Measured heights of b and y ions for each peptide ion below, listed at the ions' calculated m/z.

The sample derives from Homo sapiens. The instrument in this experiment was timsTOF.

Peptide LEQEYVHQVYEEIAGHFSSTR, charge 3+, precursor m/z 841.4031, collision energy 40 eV
367.683 -> I=39 (y6^2+)
371.193 -> I=44 (b3)
396.193 -> I=74 (y7^2+)
450.231 -> I=69 (y4)
488.254 -> I=82 (y9^2+)
500.235 -> I=68 (b4)
552.775 -> I=46 (y10^2+)
563.780 -> I=100 (b9^2+)
597.299 -> I=60 (y5)
663.298 -> I=13 (b5)
698.828 -> I=76 (y12^2+)
709.833 -> I=57 (b11^2+)
734.358 -> I=31 (y6)
748.362 -> I=73 (y13^2+)
762.367 -> I=42 (b6)
774.354 -> I=7 (b12^2+)
791.379 -> I=48 (y7)
812.392 -> I=80 (y14^2+)
862.417 -> I=85 (y8)
880.921 -> I=61 (y15^2+)
930.455 -> I=50 (y16^2+)
975.501 -> I=31 (y9)
1011.987 -> I=20 (y17^2+)
1027.484 -> I=54 (b8)
1104.543 -> I=35 (y10)
1126.553 -> I=35 (b9)
1140.538 -> I=32 (y19^2+)
1233.586 -> I=42 (y11)
1418.659 -> I=18 (b11)
1547.701 -> I=24 (b12)

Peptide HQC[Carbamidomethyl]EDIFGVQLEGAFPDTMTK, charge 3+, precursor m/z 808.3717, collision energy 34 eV
248.160 -> I=100 (y2)
664.309 -> I=13 (b11^2+)
669.324 -> I=85 (y12^2+)
692.328 -> I=78 (y6)
839.397 -> I=84 (y7)
930.377 -> I=68 (b7)
967.455 -> I=59 (y9)
1086.467 -> I=42 (b9)
1088.477 -> I=58 (b19^2+)
1096.498 -> I=55 (y10)
1214.526 -> I=78 (b10)

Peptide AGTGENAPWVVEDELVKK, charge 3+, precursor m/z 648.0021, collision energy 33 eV
275.208 -> I=26 (y2)
374.276 -> I=60 (y3)
480.274 -> I=57 (y8^2+)
487.360 -> I=76 (y4)
616.403 -> I=44 (y5)
671.374 -> I=92 (y11^2+)
698.310 -> I=11 (b8)
706.893 -> I=32 (y12^2+)
731.430 -> I=54 (y6)
763.914 -> I=43 (y13^2+)
828.436 -> I=64 (y14^2+)
856.946 -> I=61 (y15^2+)
860.472 -> I=100 (y7)
884.390 -> I=57 (b9)
935.981 -> I=46 (y17^2+)
959.541 -> I=62 (y8)
983.458 -> I=50 (b10)
1058.609 -> I=68 (y9)
1244.688 -> I=57 (y10)
1341.741 -> I=60 (y11)

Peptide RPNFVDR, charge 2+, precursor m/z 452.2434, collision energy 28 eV
290.146 -> I=46 (y2)
368.204 -> I=100 (b3)
515.273 -> I=35 (b4)
536.283 -> I=45 (y4)
614.341 -> I=48 (b5)
650.326 -> I=59 (y5)
729.368 -> I=59 (b6)
747.378 -> I=84 (y6)

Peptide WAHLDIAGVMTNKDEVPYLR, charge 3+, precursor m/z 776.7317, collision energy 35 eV
395.183 -> I=93 (b3)
508.267 -> I=91 (b4)
548.319 -> I=100 (y4)
567.301 -> I=51 (y9^2+)
623.294 -> I=67 (b5)
647.388 -> I=52 (y5)
683.345 -> I=60 (y11^2+)
736.378 -> I=53 (b6)
776.430 -> I=44 (y6)
853.451 -> I=59 (y15^2+)
864.436 -> I=62 (b8)
890.938 -> I=43 (b16^2+)
891.457 -> I=43 (y7)
910.964 -> I=100 (y16^2+)
963.505 -> I=74 (b9)
967.506 -> I=70 (y17^2+)
1019.552 -> I=38 (y8)
1036.036 -> I=55 (y18^2+)
1133.595 -> I=16 (y9)
1234.643 -> I=21 (y10)

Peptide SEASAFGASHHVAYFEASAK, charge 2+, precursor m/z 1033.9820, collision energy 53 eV
288.119 -> I=44 (b3)
305.182 -> I=53 (y3)
376.219 -> I=24 (y4)
505.262 -> I=100 (y5)
650.278 -> I=32 (b7)
652.330 -> I=41 (y6)
721.315 -> I=59 (b8)
815.393 -> I=73 (y7)
886.430 -> I=13 (y8)
985.499 -> I=69 (y9)
1082.465 -> I=43 (b11)
1122.558 -> I=43 (y10)
1181.533 -> I=16 (b12)
1346.649 -> I=44 (y12)
1415.634 -> I=55 (b14)
1474.707 -> I=27 (y14)

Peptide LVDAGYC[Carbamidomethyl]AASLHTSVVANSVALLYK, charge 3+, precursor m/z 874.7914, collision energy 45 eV
310.176 -> I=53 (y2)
328.187 -> I=76 (b3)
399.224 -> I=54 (b4)
423.260 -> I=100 (y3)
456.245 -> I=49 (b5)
536.344 -> I=63 (y4)
607.381 -> I=54 (y5)
793.482 -> I=38 (y7)
907.525 -> I=9 (y8)
922.517 -> I=41 (y18^2+)
978.562 -> I=53 (y9)
1002.533 -> I=35 (y19^2+)
1077.630 -> I=22 (y10)
1084.064 -> I=66 (y20^2+)
1148.094 -> I=64 (y22^2+)
1205.607 -> I=72 (y23^2+)
1263.731 -> I=55 (y12)
1364.778 -> I=62 (y13)

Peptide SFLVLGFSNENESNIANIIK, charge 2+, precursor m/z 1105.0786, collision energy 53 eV
235.108 -> I=24 (b2)
348.192 -> I=56 (b3)
373.281 -> I=100 (y3)
447.260 -> I=45 (b4)
487.324 -> I=22 (y4)
558.361 -> I=36 (y5)
560.344 -> I=30 (b5)
617.366 -> I=27 (b6)
671.445 -> I=46 (y6)
764.434 -> I=27 (b7)
872.520 -> I=38 (y8)